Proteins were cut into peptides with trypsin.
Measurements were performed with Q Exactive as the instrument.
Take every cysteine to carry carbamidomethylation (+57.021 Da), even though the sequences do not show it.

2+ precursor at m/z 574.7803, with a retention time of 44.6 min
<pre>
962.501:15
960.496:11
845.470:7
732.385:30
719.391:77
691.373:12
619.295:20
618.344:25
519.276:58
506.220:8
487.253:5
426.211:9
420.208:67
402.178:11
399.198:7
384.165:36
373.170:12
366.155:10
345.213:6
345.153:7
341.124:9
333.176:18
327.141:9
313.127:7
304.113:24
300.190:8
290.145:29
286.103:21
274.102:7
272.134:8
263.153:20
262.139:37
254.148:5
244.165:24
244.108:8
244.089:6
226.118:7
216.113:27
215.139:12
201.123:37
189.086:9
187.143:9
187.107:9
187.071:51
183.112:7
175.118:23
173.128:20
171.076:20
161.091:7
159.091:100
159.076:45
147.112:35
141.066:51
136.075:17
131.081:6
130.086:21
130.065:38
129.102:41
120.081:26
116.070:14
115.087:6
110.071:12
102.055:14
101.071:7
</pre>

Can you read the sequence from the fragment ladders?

A neutral mass of 1147.546 Da follows from the precursor at m/z 574.7803 with charge 2+.

From the C-terminus, the y series, with water plus one proton (19.018) as its origin:
y1 147.112: +128.094 = K
y2 262.139: +115.027 = D
y3 333.176: +71.037 = A
y4 420.208: +87.032 = S
y5 519.276: +99.068 = V
y6 618.344: +99.068 = V
y7 719.391: +101.047 = T
How far from the last y ion to MH+? 429.16 = a gap that this step does not resolve

b series | from N-terminus | start H+ (1.007):
b 187.071: +186.064 = a gap, perhaps W, or A + D, or E + G
b 244.089: +57.018 = G

The complement of y 719.391 lies 186.08 from b 244.089: W

Sequence with mass gaps: [gap 186.064]GWTVVSADK.

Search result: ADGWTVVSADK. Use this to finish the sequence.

AD weighs 186.064, for the gap of 186.064.
Total: 1147.551 Da calculated, 1147.546 Da from the precursor.

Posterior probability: 99%
Peak annotations: y1-H2O at 129.102, y1-NH3 at 130.086, y1 at 147.112, a2 at 159.076, immonium W at 159.091, int(TV-CO) at 173.128, int(TV-H2O) at 183.112, b2 at 187.071, int(VS) at 187.107, int(TV) at 201.123, int(GW-CO) at 216.113, b3 at 244.089, int(GW) at 244.108, y2 at 262.139, int(SAD) at 274.102, int(TVV) at 300.190, int(GWT-H2O) at 327.141, y3 at 333.176, int(GWT) at 345.153, int(VSAD) at 373.170, y4 at 420.208, y5 at 519.276, y6 at 618.344, y7 at 719.391